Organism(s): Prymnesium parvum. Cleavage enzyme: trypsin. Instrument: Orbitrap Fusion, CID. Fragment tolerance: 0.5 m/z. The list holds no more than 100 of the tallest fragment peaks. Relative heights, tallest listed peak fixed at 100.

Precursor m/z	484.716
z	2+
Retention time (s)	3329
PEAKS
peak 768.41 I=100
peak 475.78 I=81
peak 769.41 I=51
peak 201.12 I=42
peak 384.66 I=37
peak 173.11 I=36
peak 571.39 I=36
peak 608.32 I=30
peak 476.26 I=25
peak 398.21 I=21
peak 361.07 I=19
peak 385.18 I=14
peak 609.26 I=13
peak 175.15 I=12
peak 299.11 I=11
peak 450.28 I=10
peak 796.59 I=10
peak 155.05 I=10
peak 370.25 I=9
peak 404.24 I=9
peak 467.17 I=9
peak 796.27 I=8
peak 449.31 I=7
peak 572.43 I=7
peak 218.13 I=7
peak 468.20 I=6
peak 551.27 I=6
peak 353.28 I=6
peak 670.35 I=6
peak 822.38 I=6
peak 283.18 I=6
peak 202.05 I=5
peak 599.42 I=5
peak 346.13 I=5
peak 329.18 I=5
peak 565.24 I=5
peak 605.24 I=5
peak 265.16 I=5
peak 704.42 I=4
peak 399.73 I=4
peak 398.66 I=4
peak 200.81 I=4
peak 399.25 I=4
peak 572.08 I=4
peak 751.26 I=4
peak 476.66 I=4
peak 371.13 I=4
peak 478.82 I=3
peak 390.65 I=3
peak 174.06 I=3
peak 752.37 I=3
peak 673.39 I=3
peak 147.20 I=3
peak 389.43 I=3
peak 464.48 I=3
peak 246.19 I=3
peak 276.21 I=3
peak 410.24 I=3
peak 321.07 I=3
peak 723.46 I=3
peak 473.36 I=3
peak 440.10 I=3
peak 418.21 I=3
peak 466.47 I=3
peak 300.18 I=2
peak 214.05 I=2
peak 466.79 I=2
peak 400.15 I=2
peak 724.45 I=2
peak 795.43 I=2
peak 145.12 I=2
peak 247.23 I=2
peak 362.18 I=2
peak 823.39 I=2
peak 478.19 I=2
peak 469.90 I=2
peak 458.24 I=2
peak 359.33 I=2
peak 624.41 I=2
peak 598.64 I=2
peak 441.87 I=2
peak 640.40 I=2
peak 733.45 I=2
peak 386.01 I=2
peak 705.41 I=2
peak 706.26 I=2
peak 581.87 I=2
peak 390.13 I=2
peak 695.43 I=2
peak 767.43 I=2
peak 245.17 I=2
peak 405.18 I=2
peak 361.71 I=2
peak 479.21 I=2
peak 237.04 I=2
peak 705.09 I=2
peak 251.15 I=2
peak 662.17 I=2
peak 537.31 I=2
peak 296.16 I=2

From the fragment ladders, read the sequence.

Given a precursor m/z of 484.716 and a charge of 2+, the neutral mass equals 967.417 Da.

y series, read from the C-terminus, starting from water plus a proton (19.018):
y1 147.20: +128.18 = K/Q
y2 218.13: +70.93 = A
y3 404.24: +186.11 = W
y4 551.27: +147.03 = F
y5 608.32: +57.05 = G
y6 768.41: +160.09 = C(+57.02)
Gap between the last y ion and the whole peptide (MH+): 200.01 = tentatively A + E, or L/I + S, or T + V, order unknown

The b series goes from the N-terminus, and its starting value is a proton (1.007):
b2 201.12: +200.11 = tentatively A + E, or L/I + S, or T + V, order unknown
b3 361.07: +159.95 = C(+57.02)
b4 418.21: +57.14 = G
b5 565.24: +147.03 = F
b6 751.26: +186.02 = W
b7 822.38: +71.12 = A
Mass difference, last b ion to MH+ minus H2O: 128.03 = K/Q

What the steps support is [gap 200.11]C(+57.02)GFWA(K/Q); they leave the rest open.

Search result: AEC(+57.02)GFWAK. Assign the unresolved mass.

Gap 200.11 -> AE (200.080)
Total: 967.422 Da calculated, 967.417 Da from the precursor.

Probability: 0.99
Marked peaks:
147.20	y1
218.13	y2
404.24	y3
551.27	y4
608.32	y5
768.41	y6
384.66	y6++
201.12	b2
361.07	b3
418.21	b4
565.24	b5
751.26	b6
822.38	b7
173.11	a2
475.78	p-H2O++
405.18	y3 isotope
609.26	y5 isotope
769.41	y6 isotope
823.39	b7 isotope